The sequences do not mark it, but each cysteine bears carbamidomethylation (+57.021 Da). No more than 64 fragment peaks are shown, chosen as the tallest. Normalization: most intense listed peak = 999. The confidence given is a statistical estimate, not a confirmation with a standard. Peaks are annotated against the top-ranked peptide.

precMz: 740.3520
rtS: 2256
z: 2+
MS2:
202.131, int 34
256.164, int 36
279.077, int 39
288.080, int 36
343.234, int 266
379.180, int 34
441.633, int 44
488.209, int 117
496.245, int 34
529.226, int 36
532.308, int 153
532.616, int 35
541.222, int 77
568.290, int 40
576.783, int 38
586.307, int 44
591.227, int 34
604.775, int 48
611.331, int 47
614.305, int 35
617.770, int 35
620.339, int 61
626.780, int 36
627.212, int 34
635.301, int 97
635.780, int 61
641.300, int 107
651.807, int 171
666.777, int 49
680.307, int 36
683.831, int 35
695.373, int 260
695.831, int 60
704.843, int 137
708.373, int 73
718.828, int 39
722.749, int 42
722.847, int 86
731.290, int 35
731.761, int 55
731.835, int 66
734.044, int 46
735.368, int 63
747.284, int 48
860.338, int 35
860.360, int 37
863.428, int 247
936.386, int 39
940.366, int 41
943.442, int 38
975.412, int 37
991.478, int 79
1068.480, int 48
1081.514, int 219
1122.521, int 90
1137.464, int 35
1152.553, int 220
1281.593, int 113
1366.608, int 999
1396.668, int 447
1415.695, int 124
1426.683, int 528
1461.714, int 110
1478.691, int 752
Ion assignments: 343.234 = y3+ +PVK, 620.339 = y5+ +NY, 735.368 = y6+ +D, 863.428 = y7+ +Q, 991.478 = y8+ +Q, 496.245 = y8++, 1122.521 = y9+ +M, 1366.608 = y11+ +PM[+15.9949], 860.360 = b7+, 1137.464 = b9+ +NY, 731.835 = prec-NH3++, 747.284 = internal PM[+15.9949]MQQD
Interpretation: IPM[+15.9949]MQQDNYPVK
P(correct): 95%
Calculated mass: 1478.6898 Da
Precursor mass error: -0.2 ppm
Bond coverage: 7 of 11
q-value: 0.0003
Measured neutral mass: 1478.689 Da
Residues whose order the peaks leave open: P2-M3, N8-Y9, P10-K12

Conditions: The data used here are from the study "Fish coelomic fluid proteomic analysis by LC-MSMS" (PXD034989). enzyme=trypsin. MS used: timsTOF Pro.